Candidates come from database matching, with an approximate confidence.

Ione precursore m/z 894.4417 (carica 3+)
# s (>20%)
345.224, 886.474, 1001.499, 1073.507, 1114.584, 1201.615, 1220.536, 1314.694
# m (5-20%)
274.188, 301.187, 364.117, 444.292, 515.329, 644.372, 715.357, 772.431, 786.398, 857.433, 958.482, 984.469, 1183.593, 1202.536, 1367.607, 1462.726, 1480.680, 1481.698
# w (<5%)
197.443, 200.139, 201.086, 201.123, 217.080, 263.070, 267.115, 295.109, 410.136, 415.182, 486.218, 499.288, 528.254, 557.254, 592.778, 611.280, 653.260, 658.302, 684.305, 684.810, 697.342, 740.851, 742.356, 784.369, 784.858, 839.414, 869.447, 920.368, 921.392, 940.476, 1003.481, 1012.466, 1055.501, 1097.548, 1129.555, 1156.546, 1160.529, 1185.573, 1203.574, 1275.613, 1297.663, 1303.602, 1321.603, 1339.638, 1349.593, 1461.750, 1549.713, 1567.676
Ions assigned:
274.19 → y2
345.22 → y3
444.29 → y4
515.33 → y5
644.37 → y6
772.43 → y7
886.47 → y8
1001.50 → y9
1114.58 → y10
1201.62 → y11
1314.69 → y12
200.14 → b2
301.19 → b3
499.29 → b5
715.36 → b7
786.40 → b8
857.43 → b9
958.48 → b10
1073.51 → b11
1220.54 → b12
1367.61 → b13
684.31 → b13^2
740.85 → b14^2
784.37 → b15^2
869.45 → y8-NH3
984.47 → y9-NH3
1097.55 → y10-NH3
1183.59 → y11-H2O
1297.66 → y12-NH3
697.34 → b7-H2O
839.41 → b9-H2O
940.48 → b10-H2O
1055.50 → b11-H2O
528.25 → b11-H2O^2
1156.55 → b12-CH4SO
1202.54 → b12-H2O
1349.59 → b13-H2O
1549.71 → b15-H2O
1160.53 → b22-NH3^2
201.09 → int EA
201.12 → int LS
217.08 → int SE
263.07 → int DM(ox)
267.12 → int M(ox)F-CO
295.11 → int M(ox)F
364.12 → int TDM(ox)
410.14 → int DM(ox)F
415.18 → int PTSE
486.22 → int PTSEA
557.25 → int PTSEAA
Candidate sequences:
#1 KATPTSEAATDM(ox)FLSLDNQEAVAVR - secure
PTMs: oxidation on M12; Elemental formula: C113H185N31O42S; Matched intensity: 90%; Bonds covered: 20 of 24; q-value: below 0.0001; Protein: Importin N-terminal domain-containing protein (SMACR_03526, A0A8S9A677)

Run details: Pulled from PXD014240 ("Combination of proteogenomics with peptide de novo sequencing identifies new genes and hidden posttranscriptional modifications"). The material is from Sordaria macrospora. Protease for the digest: trypsin.